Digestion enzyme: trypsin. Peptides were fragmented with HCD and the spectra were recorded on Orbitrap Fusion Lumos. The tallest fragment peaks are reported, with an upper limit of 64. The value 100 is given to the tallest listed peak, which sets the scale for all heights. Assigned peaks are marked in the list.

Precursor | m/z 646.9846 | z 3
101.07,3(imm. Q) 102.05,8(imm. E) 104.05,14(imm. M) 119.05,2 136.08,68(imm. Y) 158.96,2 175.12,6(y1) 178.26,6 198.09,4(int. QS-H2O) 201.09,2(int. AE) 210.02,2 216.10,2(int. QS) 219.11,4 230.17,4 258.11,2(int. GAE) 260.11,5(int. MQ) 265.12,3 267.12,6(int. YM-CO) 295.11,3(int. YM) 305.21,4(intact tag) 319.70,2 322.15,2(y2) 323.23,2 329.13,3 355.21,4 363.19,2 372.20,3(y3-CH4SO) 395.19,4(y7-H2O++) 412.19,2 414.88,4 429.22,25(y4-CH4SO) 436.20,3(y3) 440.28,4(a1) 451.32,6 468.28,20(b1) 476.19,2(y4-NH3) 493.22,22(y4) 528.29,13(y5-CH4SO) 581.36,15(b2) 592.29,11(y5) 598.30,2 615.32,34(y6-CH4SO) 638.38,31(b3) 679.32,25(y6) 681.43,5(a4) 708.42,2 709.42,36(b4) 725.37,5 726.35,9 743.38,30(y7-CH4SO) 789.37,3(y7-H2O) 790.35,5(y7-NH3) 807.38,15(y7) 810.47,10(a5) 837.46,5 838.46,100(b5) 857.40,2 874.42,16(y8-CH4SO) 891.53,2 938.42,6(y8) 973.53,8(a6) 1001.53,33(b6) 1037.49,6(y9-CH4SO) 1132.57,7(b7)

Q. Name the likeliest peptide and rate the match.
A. [TMTpro]-YLGAEYMQSVGNM[Oxidation]R, probability 99%

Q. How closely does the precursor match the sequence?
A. Calc. m/z 646.9839, error +1.0 ppm.

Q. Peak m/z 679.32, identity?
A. The identity of the m/z 679.32 peak is y6: the last 6 residues (SVGNMR), charge 1+.